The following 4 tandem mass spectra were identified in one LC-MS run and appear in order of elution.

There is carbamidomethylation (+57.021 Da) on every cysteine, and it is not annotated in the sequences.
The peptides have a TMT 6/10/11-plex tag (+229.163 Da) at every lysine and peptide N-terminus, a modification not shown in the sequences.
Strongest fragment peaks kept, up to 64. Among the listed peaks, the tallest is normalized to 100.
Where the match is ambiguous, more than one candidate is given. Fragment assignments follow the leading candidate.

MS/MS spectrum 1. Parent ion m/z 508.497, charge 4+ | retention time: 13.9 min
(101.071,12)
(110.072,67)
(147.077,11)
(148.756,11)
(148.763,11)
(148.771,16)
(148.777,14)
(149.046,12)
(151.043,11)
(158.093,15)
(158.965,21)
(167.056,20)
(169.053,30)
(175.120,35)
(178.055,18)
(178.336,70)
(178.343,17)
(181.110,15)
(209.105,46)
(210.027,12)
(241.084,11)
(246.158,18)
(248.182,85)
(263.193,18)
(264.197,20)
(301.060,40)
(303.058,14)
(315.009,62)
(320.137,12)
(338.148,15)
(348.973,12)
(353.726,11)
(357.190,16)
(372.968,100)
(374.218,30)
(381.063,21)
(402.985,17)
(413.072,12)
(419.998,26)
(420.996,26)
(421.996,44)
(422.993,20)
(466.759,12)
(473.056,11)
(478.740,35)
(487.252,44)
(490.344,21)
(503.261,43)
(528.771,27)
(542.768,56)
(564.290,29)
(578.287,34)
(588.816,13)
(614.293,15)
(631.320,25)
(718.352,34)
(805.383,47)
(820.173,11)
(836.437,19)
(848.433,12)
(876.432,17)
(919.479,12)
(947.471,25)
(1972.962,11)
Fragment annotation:
- 101.071: Q immonium
- 110.072: H immonium
- 158.093: y1-NH3+
- 175.120: y1+
- 246.158: y2+
- 357.190: y3-NH3+
- 374.218: y3+
- 478.740: b8++
- 503.261: y4+
- 542.768: b9++
- 578.287: b10++
- 614.293: y5-NH3+
- 631.320: y5+
- 718.352: y6+
- 805.383: y7+
Sequences that fit:
1) HAETSSGGQAASSQEQAR	99%
Explained intensity: 29%
Bonds covered: 10 of 17
Neutral mass: 2029.959 Da

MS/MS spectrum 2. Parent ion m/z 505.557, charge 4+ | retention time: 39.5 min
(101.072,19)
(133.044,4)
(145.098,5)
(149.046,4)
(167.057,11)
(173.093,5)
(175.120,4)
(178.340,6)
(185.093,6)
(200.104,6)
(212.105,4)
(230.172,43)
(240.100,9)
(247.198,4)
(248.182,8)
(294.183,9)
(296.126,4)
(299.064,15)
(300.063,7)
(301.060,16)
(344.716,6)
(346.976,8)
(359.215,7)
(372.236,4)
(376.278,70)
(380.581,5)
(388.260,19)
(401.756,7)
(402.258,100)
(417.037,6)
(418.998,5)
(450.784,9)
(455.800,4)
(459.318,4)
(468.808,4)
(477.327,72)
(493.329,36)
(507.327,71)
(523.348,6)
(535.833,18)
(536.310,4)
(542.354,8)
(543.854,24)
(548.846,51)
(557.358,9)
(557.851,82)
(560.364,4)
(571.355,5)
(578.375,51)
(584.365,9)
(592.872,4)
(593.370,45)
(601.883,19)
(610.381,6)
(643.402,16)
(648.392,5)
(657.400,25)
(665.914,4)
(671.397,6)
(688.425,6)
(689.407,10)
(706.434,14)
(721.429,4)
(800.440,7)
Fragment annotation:
- 101.072: Q immonium
- 145.098: int TA-CO
- 173.093: int TA
- 200.104: int AQ
- 230.172: cleaved tag
- 344.716: y4-H2O++
- 359.215: b1+
- 376.278: y1+
- 402.258: b3++
- 450.784: b4++
- 459.318: y2-H2O+
- 477.327: y2+
- 507.327: b5++
- 542.354: int SKP
- 548.846: b6-H2O++
- 557.851: b6++
- 560.364: y3-H2O+
- 578.375: y3+
- 584.365: b7-H2O++
- 593.370: b7++
- 648.392: b8-H2O++
- 657.400: b8++
- 688.425: y4-H2O+
- 689.407: y4-NH3+
- 706.434: y4+
- 721.429: b9++
Sequences that fit:
1) ESKPLTAQQTTK	99%
Explained intensity: 68%
Bonds covered: 10 of 11
Neutral mass: 2018.199 Da

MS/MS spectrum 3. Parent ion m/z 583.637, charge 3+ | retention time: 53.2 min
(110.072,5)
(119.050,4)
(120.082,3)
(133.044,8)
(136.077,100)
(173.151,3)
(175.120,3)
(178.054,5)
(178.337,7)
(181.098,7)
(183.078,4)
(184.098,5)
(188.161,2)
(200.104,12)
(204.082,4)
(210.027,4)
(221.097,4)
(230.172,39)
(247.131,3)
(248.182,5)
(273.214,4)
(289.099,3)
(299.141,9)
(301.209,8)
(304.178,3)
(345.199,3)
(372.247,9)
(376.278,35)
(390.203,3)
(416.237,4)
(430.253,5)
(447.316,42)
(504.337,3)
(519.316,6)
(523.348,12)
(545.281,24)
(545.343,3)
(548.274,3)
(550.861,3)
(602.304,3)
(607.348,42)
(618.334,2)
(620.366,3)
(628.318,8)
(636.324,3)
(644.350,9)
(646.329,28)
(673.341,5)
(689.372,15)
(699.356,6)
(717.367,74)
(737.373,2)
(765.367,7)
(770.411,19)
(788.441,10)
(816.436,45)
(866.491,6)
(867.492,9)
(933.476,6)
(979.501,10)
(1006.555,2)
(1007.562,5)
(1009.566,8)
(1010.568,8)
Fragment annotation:
- 133.044: C(cam) immonium
- 136.077: Y immonium
- 230.172: cleaved tag
- 273.214: a1+
- 301.209: b1+
- 304.178: y3++
- 376.278: y1+
- 430.253: b2+
- 447.316: y2+
- 545.281: b3+
- 607.348: y3+
- 618.334: a4+
- 628.318: b4-H2O+
- 646.329: b4+
- 689.372: a5+
- 699.356: b5-H2O+
- 717.367: b5+
- 770.411: y4+
- 788.441: a6+
- 816.436: b6+
- 933.476: y5+
- 979.501: b7+
Sequences that fit:
1) AEDTAVYYCAK	99%
Explained intensity: 72%
Bonds covered: 10 of 10
Neutral mass: 1747.889 Da

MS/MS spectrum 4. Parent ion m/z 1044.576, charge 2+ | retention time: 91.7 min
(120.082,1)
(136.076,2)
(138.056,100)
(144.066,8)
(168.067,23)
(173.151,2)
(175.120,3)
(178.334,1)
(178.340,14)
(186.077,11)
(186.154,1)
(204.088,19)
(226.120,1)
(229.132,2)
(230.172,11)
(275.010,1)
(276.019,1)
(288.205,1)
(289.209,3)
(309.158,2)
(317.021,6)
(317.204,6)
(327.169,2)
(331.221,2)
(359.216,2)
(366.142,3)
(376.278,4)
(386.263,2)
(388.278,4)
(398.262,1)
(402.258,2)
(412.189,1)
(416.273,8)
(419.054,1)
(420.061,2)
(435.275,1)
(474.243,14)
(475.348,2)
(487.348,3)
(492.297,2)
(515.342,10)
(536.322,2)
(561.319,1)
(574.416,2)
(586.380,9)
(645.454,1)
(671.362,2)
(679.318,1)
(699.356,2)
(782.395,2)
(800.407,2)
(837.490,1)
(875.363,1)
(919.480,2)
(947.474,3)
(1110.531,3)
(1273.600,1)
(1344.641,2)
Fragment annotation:
- 120.082: F immonium
- 136.076: Y immonium
- 230.172: cleaved tag
- 331.221: a1+
- 359.216: b1+
- 376.278: y1+
- 474.243: b2+
- 475.348: y2+
- 574.416: y3+
- 645.454: y4+
- 671.362: a4+
- 699.356: b4+
- 782.395: b5-H2O+
- 800.407: b5+
- 919.480: a6+
- 947.474: b6+
- 1110.531: b7+
- 1273.600: b8+
- 1344.641: b9+
Sequences that fit:
1) EDPQTFYYAVAVVK	90%
Explained intensity: 18%
Bonds covered: 12 of 13
Neutral mass: 2087.137 Da

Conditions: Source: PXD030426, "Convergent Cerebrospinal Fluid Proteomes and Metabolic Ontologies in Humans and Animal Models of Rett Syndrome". The study covers Homo sapiens and Rattus norvegicus. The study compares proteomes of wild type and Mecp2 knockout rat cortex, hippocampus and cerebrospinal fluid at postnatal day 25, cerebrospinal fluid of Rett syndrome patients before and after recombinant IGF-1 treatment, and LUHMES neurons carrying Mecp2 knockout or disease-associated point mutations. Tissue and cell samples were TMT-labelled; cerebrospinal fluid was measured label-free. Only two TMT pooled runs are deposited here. Digested with trypsin. Recorded with HCD fragmentation (instrument: Orbitrap Fusion Lumos).